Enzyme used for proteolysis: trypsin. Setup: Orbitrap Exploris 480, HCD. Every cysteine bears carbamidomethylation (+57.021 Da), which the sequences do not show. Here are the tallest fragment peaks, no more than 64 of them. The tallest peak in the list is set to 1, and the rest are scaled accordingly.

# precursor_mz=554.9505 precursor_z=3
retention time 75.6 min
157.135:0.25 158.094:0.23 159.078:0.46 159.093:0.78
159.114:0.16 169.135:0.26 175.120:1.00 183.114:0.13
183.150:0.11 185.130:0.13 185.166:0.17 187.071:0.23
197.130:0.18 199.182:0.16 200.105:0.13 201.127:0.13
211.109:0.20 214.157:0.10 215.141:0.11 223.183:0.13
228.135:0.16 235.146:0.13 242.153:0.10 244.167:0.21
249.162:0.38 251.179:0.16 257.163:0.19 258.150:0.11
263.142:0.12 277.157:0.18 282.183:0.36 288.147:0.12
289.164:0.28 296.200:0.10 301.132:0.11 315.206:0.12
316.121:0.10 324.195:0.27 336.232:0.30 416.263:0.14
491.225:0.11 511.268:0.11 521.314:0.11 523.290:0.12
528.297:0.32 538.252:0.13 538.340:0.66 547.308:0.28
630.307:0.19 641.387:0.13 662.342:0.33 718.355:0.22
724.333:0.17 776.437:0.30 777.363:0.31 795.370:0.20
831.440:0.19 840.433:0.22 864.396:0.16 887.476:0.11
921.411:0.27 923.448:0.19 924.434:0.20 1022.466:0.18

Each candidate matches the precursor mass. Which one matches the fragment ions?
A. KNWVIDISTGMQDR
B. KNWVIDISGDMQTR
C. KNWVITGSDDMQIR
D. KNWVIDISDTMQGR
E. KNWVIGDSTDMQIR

Best fit: C
Matched b and y fragment ions: 4 for A, 5 for B, 10 for C, 4 for D and 7 for E.

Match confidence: confident, 99%
Identified fragments: 158.094 -> y1-NH3+ | 159.093 -> imm(W) | 175.120 -> y1+ | 416.263 -> y3+ | 511.268 -> b4-NH3+ | 528.297 -> b4+ | 547.308 -> y4+ | 641.387 -> b5+ | 662.342 -> y5+ | 777.363 -> y6+ | 864.396 -> y7+ | 921.411 -> y8+ | 1022.466 -> y9+